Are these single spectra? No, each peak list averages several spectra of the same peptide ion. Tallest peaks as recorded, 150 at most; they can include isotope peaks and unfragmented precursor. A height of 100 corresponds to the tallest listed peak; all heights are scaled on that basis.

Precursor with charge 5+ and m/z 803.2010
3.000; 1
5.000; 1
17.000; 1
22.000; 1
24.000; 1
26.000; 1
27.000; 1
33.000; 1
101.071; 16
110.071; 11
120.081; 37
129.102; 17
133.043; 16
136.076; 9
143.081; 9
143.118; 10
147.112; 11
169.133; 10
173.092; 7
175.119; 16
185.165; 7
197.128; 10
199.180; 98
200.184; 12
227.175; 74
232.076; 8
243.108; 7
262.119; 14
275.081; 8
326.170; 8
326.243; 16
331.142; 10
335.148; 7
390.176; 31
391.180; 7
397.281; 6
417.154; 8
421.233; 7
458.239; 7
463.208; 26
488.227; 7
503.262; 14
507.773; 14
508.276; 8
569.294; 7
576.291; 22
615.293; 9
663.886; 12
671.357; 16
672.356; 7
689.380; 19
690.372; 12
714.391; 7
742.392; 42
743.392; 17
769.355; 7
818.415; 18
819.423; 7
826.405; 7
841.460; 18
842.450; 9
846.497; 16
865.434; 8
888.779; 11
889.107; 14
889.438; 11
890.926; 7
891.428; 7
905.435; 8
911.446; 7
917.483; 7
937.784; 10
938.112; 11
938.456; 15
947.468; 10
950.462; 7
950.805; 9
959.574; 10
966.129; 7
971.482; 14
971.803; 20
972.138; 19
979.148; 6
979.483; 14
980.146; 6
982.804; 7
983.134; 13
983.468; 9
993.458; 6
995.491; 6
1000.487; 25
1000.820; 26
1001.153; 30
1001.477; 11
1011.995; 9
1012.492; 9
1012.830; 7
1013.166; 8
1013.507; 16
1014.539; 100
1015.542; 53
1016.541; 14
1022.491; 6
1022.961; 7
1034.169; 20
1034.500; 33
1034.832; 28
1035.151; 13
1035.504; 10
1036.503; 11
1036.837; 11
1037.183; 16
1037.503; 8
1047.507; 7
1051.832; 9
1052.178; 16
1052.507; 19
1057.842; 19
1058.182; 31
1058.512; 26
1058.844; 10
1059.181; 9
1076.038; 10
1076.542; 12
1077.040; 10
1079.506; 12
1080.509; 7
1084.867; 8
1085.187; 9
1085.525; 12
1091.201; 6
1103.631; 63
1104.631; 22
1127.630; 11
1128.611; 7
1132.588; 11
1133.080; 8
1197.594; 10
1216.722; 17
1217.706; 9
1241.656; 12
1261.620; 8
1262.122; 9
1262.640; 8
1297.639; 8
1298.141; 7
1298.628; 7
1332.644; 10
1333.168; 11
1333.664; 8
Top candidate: IIVAC(cam)GGAVATSTM(ox)AAEEIKELC(cam)QNHNIPVELIQC(cam)R, probability 99%
Theoretical neutral mass: 4010.9686 Da; Bond coverage: 27 of 35; Protein: PTS system galactitol-specific EIIB component (gatB, P37188); Location: 5-40; Stretches of unproven order: C5-G7, C23-H26
Fragment matches:
  1014.539 y8
  199.180 a2
  227.175 b2
  1015.542 y8 isotope
  742.392 b8
  1034.500 y26 3+ isotope
  1058.182 y27 3+ isotope
  1001.153 y25 3+ 2nd isotope
  1034.832 y26 3+ 2nd isotope
  463.208 y3
  1058.512 y27 3+ 2nd isotope
  1000.820 y25 3+ isotope
  1000.487 y25 3+
  576.291 y4
  971.803 y24 3+ isotope
  1034.169 y26 3+
  689.380 y5
  972.138 y24 3+ 2nd isotope
  1057.842 y27 3+
  841.460 b9
  818.415 y6
  743.392 b8 isotope
  326.243 b3
  671.357 b7
  175.119 y1
  133.043 immonium C(cam)
  101.071 immonium Q
  938.456 y23 3+ 2nd isotope
  1016.541 y8 2nd isotope
  889.107 y22 3+ isotope
  507.773 y8 2+
  971.482 y24 3+
  1035.151 y26 3+ 3rd isotope
  690.372 y5 isotope
  1241.656 y10
  1076.542 y17 2+ isotope
  200.184 a2 isotope
  888.779 y22 3+
  938.112 y23 3+ isotope
  1333.168 y22 2+ isotope
  110.071 immonium H
  1127.630 y9
  1132.588 y18 2+
  1001.477 y25 3+ 3rd isotope
  889.438 y22 3+ 2nd isotope
  331.142 VAC(cam) internal
  1058.844 y27 3+ 3rd isotope
  197.128 PV internal
  1332.644 y22 2+
  1077.040 y17 2+ 2nd isotope
  169.133 PV-CO internal
  937.784 y23 3+
  947.468 y15 2+
  1076.038 y17 2+
  1011.995 y16 2+
  143.081 AA internal
  1262.122 y20 2+ isotope
  1012.492 y16 2+ isotope
  842.450 b9 isotope
  275.081 C(cam)GG internal
  232.076 AC(cam) internal
  1261.620 y20 2+
  1262.640 y20 2+ 2nd isotope
  1133.080 y18 2+ isotope
  326.170 PVE internal
  508.276 y8 2+ isotope
  1333.664 y22 2+ 2nd isotope
  714.391 a8
  243.108 QN internal
  917.483 y7
  672.356 b7 isotope
  335.148 y2
  819.423 y6 isotope
  173.092 AT internal
  890.926 y14 2+
  891.428 y14 2+ isotope
  397.281 b4
  995.491 b20 2+

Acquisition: The analysed material came from Escherichia coli. Fragmented by HCD.